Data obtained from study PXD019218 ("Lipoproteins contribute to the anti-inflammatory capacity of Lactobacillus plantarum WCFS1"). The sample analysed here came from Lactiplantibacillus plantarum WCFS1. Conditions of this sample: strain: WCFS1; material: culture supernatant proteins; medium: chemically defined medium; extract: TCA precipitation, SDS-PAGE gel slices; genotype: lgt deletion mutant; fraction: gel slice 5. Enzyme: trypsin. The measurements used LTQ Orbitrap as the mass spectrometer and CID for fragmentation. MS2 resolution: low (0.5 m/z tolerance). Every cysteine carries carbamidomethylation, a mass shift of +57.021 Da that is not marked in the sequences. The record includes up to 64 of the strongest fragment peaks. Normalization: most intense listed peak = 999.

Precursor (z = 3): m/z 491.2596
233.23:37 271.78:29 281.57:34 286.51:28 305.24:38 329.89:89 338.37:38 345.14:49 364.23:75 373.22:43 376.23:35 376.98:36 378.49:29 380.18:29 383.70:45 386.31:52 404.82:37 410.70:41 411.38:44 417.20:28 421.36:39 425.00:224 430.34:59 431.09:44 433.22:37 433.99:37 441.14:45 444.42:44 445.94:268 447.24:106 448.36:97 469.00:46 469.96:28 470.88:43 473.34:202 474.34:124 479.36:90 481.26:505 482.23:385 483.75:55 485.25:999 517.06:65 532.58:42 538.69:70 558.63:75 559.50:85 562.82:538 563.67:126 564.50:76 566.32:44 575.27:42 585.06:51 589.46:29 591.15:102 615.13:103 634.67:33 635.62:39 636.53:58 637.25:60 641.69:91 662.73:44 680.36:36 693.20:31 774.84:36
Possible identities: {"EAFYAYLKQNPK": 0.95}
PTMs: none | Mass error: +4.2 ppm | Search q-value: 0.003 | Taxon: Lactiplantibacillus plantarum | Stretches of unproven order: E1-A2, Y6-N10, P11-K12
Matched peaks: 445.94 (y7 2+); 481.26 (y8 2+); 562.82 (y9 2+); 425.00 (y10 3+); 615.13 (b10 2+)